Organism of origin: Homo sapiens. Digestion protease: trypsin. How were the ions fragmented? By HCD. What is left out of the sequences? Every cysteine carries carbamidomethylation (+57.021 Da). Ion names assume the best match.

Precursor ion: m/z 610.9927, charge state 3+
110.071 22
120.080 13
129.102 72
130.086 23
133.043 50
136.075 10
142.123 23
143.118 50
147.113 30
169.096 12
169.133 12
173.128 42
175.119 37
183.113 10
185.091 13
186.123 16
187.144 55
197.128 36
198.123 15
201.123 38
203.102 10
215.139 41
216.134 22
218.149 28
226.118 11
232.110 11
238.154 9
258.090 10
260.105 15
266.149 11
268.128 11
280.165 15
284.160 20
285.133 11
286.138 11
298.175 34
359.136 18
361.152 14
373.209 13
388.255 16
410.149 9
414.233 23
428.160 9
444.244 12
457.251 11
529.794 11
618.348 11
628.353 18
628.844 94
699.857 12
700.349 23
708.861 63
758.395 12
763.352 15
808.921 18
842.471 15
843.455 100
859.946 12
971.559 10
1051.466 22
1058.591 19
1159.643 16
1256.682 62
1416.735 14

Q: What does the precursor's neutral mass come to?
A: It comes to 1829.956 Da, via (m/z − 1.00728) × 3.

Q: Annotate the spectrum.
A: 147.113 y1 +K | 218.149 y2 +A | 388.255 y4 +GL | 618.348 y6 +TQ[+0.9840] | 843.455 y8 +PQ | 971.559 y9 +K | 1058.591 y10 +S | 529.794 y10²⁺ | 1159.643 y11 +T | 1256.682 y12 +P | 628.844 y12²⁺ | 1416.735 y13 +C | 708.861 y13²⁺ | 758.395 y14²⁺ +V | 808.921 y15²⁺ +T | 215.139 b2 +LT | 129.102 y1-H2O | 130.086 y1-NH3 | 201.123 y2-NH3 | 699.857 y13-H2O²⁺ | 700.349 y13-NH3²⁺ | 197.128 b2-H2O | 298.175 b3-H2O | 187.144 a2 | 185.091 int TT-H2O | 198.123 int PQ-CO | 203.102 int TT | 216.134 int SK | 226.118 int PQ | 232.110 int VC-CO | 258.090 int CP | 260.105 int VC | 268.128 int PTS-H2O | 286.138 int PTS | 359.136 int CPT | 361.152 int TVC | 414.233 int PTSK | 133.043 immonium C(cam)

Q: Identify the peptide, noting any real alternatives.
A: LTTVCPTSKPQTQ[+0.9840]GLAK [0.90]; else LTTVCPTSKPQ[+0.9840]TQGLAK [0.05]

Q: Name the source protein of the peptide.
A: Proto-oncogene tyrosine-protein kinase Src (SRC, P12931), residues 244 to 260.